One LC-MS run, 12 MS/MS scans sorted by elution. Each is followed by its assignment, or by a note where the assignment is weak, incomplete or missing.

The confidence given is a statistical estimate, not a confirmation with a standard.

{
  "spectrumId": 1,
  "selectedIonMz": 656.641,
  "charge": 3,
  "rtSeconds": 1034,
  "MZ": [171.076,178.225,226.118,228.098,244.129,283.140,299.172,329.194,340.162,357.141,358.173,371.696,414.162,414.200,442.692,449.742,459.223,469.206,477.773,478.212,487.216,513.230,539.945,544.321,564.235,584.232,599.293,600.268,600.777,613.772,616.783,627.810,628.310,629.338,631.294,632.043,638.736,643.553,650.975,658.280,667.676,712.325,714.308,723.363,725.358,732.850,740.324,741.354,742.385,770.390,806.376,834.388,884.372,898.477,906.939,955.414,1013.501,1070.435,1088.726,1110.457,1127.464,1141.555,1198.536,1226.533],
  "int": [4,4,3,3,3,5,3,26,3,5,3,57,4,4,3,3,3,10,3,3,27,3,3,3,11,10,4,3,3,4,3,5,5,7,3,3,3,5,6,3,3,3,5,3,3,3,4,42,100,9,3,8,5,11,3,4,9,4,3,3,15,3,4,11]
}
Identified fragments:
329.194  y3 +GPR
629.338  y6 +GKD
742.385  y7 +P(+15.99)
371.696  y7++
898.477  y9 +GV
449.742  y9++
1013.501  y10 +D
1141.555  y12 +GA
627.810  y13++ +P(+15.99)
741.354  y16++ +P(+15.99)GG
834.388  y18++ +GE
599.293  y19+++ +K
358.173  b4
487.216  b5 +E
600.268  b6 +P(+15.99)
714.308  b8 +GG
884.372  b10 +P(+15.99)G
442.692  b10++
955.414  b11 +A
478.212  b11++
1070.435  b12 +D
1127.464  b13 +G
564.235  b13++
1226.533  b14 +V
613.772  b14++
725.358  y7-NH3
283.140  b3-H2O
340.162  b4-H2O
171.076  b4-NH3++
469.206  b5-H2O
459.223  a5
1198.536  a14
228.098  int. P(+15.99)GG
244.129  int. DK
299.172  int. P(+15.99)GK
357.141  int. GEP(+15.99)G
414.162  int. P(+15.99)GADG
414.200  int. P(+15.99)GKD
513.230  int. P(+15.99)GADGV
628.310  y13++ isotope
Assignment: GDKGEP(+15.99)GGP(+15.99)GADGVP(+15.99)GKDGPR
Chance of being right: 0.90

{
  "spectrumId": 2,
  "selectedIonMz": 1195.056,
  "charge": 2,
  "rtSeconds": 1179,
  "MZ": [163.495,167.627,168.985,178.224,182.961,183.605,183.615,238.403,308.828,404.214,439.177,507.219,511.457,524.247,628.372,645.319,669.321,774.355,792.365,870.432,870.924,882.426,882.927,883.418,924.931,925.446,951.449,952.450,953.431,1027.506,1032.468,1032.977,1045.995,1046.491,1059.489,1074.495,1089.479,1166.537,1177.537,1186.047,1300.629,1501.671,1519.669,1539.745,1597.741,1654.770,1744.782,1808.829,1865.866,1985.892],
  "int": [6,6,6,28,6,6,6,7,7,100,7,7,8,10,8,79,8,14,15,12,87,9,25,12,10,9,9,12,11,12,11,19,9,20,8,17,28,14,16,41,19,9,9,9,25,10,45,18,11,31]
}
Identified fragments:
404.214  y4
645.319  y7 +P(+15.99)GA
774.355  y8 +E
1032.468  y11 +NSG
1089.479  y12 +G
1597.741  y17
1654.770  y18 +G
1808.829  y20 +PG
1865.866  y21 +G
1045.995  y23++ +PQ
1074.495  y24++ +G
1166.537  y26++ +PS
524.247  b6
792.365  b10
1059.489  b13 +PP(+15.99)G
1300.629  b15 +P(+15.99)K
1744.782  b20
1985.892  b23 +P(+15.99)GA
924.931  y21-NH3++
507.219  b6-NH3
1186.047  precursor-H2O++
1046.491  y23++ isotope
Assignment: GPSGPQGPGGPP(+15.99)GP(+15.99)KGNSGEP(+15.99)GAP(+15.99)GSK
Chance of being right: 0.55
Could also be: GPSGPQGPGGP(+15.99)P(+15.99)GPKGNSGEP(+15.99)GAP(+15.99)GSK (0.15)

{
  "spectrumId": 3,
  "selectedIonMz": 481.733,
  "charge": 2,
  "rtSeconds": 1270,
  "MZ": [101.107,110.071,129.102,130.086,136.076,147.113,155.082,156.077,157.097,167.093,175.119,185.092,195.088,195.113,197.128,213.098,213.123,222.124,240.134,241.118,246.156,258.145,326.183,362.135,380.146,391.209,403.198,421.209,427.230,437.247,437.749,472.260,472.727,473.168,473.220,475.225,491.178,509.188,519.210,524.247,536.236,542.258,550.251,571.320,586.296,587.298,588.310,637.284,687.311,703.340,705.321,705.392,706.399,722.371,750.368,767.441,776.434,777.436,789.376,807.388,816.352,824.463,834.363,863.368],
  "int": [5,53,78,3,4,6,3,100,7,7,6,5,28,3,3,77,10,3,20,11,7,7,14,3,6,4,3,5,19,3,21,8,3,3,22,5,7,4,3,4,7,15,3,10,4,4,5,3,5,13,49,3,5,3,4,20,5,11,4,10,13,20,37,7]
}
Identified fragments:
156.077  y1 +H
213.098  y2 +G
326.183  y3 +L
427.230  y4 +T
542.258  y5 +D
705.321  y6 +Y
834.363  y7 +E
258.145  b2 +KE
421.209  b3 +Y
536.236  b4 +D
637.284  b5 +T
750.368  b6 +L
807.388  b7 +G
195.088  y2-H2O
524.247  y5-H2O
687.311  y6-H2O
816.352  y7-H2O
240.134  b2-H2O
241.118  b2-NH3
403.198  b3-H2O
519.210  b4-NH3
789.376  b7-H2O
101.107  a1
722.371  a6
472.727  precursor-H2O++
473.220  precursor-NH3++
362.135  int. YDT-H2O
380.146  int. YDT
509.188  int. EYDT
110.071  Imm-H
136.076  Imm-Y
Assignment: KEYDTLGH
Chance of being right: 0.99

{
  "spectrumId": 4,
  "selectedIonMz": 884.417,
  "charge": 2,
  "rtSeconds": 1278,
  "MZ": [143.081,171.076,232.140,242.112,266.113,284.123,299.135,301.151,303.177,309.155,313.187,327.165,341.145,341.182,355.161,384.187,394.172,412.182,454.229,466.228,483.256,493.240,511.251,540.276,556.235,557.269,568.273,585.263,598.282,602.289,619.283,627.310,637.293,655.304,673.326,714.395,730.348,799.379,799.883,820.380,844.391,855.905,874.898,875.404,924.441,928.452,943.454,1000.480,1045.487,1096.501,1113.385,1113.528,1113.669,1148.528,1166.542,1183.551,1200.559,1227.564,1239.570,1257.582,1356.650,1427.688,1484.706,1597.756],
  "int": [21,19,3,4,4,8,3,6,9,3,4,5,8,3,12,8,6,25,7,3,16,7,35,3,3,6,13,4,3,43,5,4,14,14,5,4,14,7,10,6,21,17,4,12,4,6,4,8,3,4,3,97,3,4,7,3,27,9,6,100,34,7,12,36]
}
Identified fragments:
232.140  y2 +GR
303.177  y3 +A
602.289  y6 +P(+15.99)GE
673.326  y7 +A
730.348  y8 +G
844.391  y9 +N
943.454  y10 +V
1000.480  y11 +G
1113.528  y12 +P(+15.99)
557.269  y12++
1200.559  y13 +S
1257.582  y14 +G
1356.650  y15 +V
1427.688  y16 +A
1484.706  y17 +G
1597.756  y18 +P(+15.99)
799.379  y18++
855.905  y19++ +P(+15.99)
171.076  b2 +GP(+15.99)
284.123  b3 +P(+15.99)
341.145  b4 +G
412.182  b5 +A
511.251  b6 +V
568.273  b7 +G
655.304  b8 +S
924.441  b11 +P(+15.99)GV
1166.542  b14 +NGA
585.263  y6-NH3
1096.501  y12-NH3
1239.570  y14-H2O
266.113  b3-H2O
394.172  b5-H2O
493.240  b6-H2O
637.293  b8-H2O
1148.528  b14-H2O
143.081  a2
384.187  a5
483.256  a6
540.276  a7
627.310  a8
875.404  precursor-H2O++
242.112  int. P(+15.99)GA
299.135  int. GAP(+15.99)G
341.182  int. P(+15.99)GAV
355.161  int. P(+15.99)P(+15.99)GA
454.229  int. P(+15.99)P(+15.99)GAV
799.883  y18++ isotope
Assignment: GP(+15.99)P(+15.99)GAVGSP(+15.99)GVNGAP(+15.99)GEAGR
Chance of being right: 0.75

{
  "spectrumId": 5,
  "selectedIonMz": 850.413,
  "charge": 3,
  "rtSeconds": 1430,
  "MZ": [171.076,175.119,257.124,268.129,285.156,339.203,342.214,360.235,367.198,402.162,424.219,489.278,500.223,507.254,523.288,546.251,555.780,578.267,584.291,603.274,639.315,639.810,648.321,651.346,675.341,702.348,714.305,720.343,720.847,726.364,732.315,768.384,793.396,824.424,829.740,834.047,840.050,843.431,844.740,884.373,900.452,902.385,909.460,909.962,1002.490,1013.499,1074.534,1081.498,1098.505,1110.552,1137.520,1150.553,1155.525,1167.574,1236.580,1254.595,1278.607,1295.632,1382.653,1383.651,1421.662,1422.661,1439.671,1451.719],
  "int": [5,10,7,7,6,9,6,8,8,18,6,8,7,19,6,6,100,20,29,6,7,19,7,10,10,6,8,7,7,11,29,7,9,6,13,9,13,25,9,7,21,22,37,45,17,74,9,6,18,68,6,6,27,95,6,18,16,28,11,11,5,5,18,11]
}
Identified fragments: nothing assigned
Assignment: not identified

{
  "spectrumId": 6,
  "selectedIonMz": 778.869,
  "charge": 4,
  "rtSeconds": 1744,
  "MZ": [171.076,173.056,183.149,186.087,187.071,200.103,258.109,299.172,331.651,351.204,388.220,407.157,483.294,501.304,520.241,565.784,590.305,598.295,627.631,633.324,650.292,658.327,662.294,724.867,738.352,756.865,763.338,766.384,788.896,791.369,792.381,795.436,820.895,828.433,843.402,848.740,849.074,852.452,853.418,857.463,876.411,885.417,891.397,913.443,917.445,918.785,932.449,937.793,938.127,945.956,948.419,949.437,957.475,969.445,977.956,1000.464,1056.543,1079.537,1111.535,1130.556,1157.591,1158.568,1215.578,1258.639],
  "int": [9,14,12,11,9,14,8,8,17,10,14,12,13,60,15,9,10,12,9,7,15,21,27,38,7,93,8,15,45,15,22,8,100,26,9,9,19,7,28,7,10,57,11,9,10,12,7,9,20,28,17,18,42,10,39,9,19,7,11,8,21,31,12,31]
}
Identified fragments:
662.294  y6
331.651  y6++
756.865  y15++
792.381  y16++ +A
820.895  y17++ +G
885.417  y18++ +E
977.956  y20++ +GQ
1111.535  y23++ +GPI
848.740  y26+++ +GHQ
918.785  y28+++ +PI
937.793  y29+++ +G
173.056  b2 +GD
763.338  b8
891.397  b9 +Q
948.419  b10 +G
1215.578  b13 +PIG
598.295  y6-CH4SO
724.867  y15-CH4SO++
788.896  y17-CH4SO++
853.418  y18-CH4SO++
876.411  y18-H2O++
945.956  y20-CH4SO++
969.445  y20-NH3++
1079.537  y23-CH4SO++
171.076  int. P(+15.99)G
186.087  int. QG
187.071  int. EG
258.109  int. QE
299.172  int. IGQ
590.305  int. PIGHQG
849.074  y26+++ isotope
938.127  y29+++ isotope
Assignment: GDEGPIGHQGPIGQEGAPGRP(+15.99)GSP(+15.99)GLP(+15.99)GM(+15.99)P(+15.99)GR
Chance of being right: 0.10
Could also be: GDEGPIGHQGPIGQEGAP(+15.99)GRP(+15.99)GSPGLP(+15.99)GM(+15.99)P(+15.99)GR (0.10); GDEGPIGHQGPIGQEGAP(+15.99)GRPGSP(+15.99)GLP(+15.99)GM(+15.99)P(+15.99)GR (0.10)

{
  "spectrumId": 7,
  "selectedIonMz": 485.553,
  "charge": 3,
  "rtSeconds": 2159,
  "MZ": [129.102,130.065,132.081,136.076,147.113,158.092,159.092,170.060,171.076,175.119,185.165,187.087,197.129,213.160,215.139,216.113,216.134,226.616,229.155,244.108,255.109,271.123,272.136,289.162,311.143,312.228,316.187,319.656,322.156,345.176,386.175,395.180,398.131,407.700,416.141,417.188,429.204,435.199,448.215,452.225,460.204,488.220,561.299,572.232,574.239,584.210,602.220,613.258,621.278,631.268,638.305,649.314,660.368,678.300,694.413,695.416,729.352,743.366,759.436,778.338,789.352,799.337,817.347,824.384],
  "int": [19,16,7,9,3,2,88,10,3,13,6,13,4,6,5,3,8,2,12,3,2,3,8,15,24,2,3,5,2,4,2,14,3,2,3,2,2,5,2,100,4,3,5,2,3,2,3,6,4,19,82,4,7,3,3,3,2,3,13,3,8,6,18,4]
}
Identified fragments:
175.119  y1 +R
289.162  y2 +N
452.225  y3 +Y
226.616  y3++
638.305  y4 +W
319.656  y4++
824.384  y5 +W
216.134  b2 +SK
345.176  b3 +E
460.204  b4 +D
631.268  b7 +GGG
817.347  b8 +W
158.092  y1-NH3
272.136  y2-NH3
435.199  y3-NH3
621.278  y4-NH3
311.143  y4-NH3++
613.258  b7-H2O
799.337  b8-H2O
789.352  a8
216.113  int. GW-CO
244.108  int. GW
136.076  Imm-Y
159.092  Imm-W
Assignment: SKEDGGGWWYNR
Chance of being right: 0.99

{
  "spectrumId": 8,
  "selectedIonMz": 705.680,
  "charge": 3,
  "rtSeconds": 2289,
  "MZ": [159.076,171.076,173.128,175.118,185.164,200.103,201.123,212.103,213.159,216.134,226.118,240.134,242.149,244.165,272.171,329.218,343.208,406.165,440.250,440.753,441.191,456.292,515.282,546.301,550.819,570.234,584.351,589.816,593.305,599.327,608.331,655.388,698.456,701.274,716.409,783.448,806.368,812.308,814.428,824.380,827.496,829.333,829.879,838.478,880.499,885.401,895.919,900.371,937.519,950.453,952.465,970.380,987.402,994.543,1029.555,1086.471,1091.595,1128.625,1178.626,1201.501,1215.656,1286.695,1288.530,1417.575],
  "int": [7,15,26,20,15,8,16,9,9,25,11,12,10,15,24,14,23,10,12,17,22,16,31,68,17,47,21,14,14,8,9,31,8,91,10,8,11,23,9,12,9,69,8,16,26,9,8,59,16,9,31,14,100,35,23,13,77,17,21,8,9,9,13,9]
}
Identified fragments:
175.118  y1 +R
441.191  y3 +YC
570.234  y4 +E
701.274  y5 +M
829.333  y6 +Q
900.371  y7 +A
987.402  y8 +S
1086.471  y9 +V
1201.501  y10 +D
1288.530  y11 +S
1417.575  y12 +E
829.879  y14++ +KL
950.453  y16++ +IQ
216.134  b2 +SK
329.218  b3 +I
698.456  b6 +QKL
827.496  b7 +E
1029.555  b9 +SD
515.282  b9++
1128.625  b10 +V
1215.656  b11 +S
608.331  b11++
1286.695  b12 +A
812.308  y6-NH3
406.165  y6-H2O++
970.380  y8-NH3
885.401  y15-NH3++
440.250  b4-NH3
599.327  b11-H2O++
159.076  int. SA
200.103  int. AQ
242.149  int. IQ
Assignment: SKIQKLESDVSAQMEYCR
Chance of being right: 0.99

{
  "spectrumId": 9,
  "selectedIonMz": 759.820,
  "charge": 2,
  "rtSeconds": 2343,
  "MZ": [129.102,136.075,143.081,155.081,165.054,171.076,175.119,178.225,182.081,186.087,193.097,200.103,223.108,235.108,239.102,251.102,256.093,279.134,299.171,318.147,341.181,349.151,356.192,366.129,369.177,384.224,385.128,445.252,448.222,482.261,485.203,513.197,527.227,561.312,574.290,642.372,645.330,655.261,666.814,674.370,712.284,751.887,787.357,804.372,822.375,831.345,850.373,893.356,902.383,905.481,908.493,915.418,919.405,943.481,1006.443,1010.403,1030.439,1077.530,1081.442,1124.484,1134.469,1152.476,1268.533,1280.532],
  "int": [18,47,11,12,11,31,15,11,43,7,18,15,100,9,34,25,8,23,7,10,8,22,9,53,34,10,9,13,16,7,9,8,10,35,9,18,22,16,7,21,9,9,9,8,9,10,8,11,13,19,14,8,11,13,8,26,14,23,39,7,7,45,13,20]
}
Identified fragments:
182.081  y1 +Y
239.102  y2 +G
893.356  y8
1006.443  y9 +I
1268.533  y11 +DF
251.102  b2 +SY
366.129  b3 +D
513.197  b4 +F
850.373  b7 +ISH
1010.403  b8 +C(+57.02)
1081.442  b9 +A
1152.476  b10 +A
1280.532  b11 +Q
349.151  y3-H2O
1134.469  b10-H2O
223.108  a2
485.203  a4
822.375  a7
1124.484  a10
143.081  int. AA
186.087  int. QG
200.103  int. AQ
385.128  int. SHC(+57.02)
136.075  Imm-Y
Assignment: SYDFISHC(+57.02)AAQGY
Chance of being right: 0.99

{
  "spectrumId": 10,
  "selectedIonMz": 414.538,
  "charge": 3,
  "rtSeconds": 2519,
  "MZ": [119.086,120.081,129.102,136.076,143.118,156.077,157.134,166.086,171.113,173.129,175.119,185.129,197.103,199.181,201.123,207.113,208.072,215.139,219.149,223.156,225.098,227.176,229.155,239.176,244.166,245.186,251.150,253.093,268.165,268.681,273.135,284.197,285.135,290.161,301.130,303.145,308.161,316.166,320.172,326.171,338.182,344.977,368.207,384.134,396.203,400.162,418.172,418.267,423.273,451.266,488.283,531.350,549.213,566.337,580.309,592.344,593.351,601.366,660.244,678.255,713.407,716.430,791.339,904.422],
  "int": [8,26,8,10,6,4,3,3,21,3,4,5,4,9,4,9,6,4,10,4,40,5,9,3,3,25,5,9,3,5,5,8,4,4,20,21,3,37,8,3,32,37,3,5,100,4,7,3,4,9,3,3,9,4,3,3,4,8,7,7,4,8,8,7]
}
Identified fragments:
166.086  y1 +F
303.145  y2 +H
418.172  y3 +D
549.213  y4 +M
678.255  y5 +E
791.339  y6 +L
904.422  y7 +I
201.123  b2 +LS
338.182  b3 +H
451.266  b4 +I
285.135  y2-H2O
400.162  y3-H2O
660.244  y5-H2O
320.172  b3-H2O
173.129  a2
423.273  a4
384.134  int. MDH
120.081  Imm-F
Assignment: LSHILEMDHF
Chance of being right: 0.99

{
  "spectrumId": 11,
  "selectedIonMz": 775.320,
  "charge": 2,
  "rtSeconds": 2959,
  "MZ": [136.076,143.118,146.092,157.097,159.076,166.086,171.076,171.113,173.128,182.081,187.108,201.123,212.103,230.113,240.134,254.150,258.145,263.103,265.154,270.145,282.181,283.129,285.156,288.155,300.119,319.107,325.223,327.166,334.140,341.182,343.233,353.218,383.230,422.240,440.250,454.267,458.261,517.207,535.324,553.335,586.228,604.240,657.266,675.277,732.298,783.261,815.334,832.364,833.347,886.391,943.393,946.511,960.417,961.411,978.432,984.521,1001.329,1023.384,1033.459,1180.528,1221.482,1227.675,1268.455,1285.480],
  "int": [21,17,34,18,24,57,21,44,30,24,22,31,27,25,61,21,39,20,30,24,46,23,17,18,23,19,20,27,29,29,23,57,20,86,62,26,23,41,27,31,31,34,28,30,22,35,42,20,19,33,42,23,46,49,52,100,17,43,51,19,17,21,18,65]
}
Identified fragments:
166.086  y1 +F
265.154  y2 +V
157.097  b2 +VG
285.156  b3 +Q
1023.384  b10
1285.480  b12 +FD
1221.482  b12-CH4SO
1268.455  b12-NH3
Assignment: VGQSM(+15.99)NMGSDFDVF
Chance of being right: 0.35
Could also be: VGQSMNM(+15.99)GSDFDVF (0.35)

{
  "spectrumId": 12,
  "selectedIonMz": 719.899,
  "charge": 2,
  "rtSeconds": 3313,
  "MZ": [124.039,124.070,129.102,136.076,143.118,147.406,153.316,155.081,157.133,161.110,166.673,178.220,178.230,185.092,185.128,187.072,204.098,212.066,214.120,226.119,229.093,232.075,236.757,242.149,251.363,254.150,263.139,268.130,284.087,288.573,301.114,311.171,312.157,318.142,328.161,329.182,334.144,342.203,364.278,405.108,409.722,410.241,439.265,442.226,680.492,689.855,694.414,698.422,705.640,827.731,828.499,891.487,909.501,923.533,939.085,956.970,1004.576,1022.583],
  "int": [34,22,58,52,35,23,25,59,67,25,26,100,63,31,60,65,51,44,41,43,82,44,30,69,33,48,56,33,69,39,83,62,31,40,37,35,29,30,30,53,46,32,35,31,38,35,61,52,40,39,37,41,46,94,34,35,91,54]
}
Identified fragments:
204.098  y2 +NA
318.142  y3 +N
185.128  b2 +AL
242.149  b3 +G
329.182  b4 +S
909.501  b10
1022.583  b11 +L
187.072  y2-NH3
301.114  y3-NH3
311.171  b4-H2O
410.241  b5-H2O
891.487  b10-H2O
1004.576  b11-H2O
157.133  a2
254.150  int. VGP
312.157  int. PVD
328.161  int. VNN
342.203  int. DLL
Assignment: ALGSVGPVDLLVNNA
Chance of being right: 0.99

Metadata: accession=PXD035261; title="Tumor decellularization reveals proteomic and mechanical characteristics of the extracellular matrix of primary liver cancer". Organism of origin: Homo sapiens. The study characterizes the extracellular matrix of primary liver cancers (hepatocellular carcinoma and cholangiocarcinoma) by decellularizing tumor and adjacent liver tissue and profiling the matrix proteome, alongside mechanical testing. Tumor and adjacent non-tumor matrix scaffolds from patients were analyzed by label-free proteomics, some with repeat injections. The protein sample was treated with trypsin for digestion. The peptide ions were fragmented by HCD; the mass spectrometer was Orbitrap Fusion Lumos.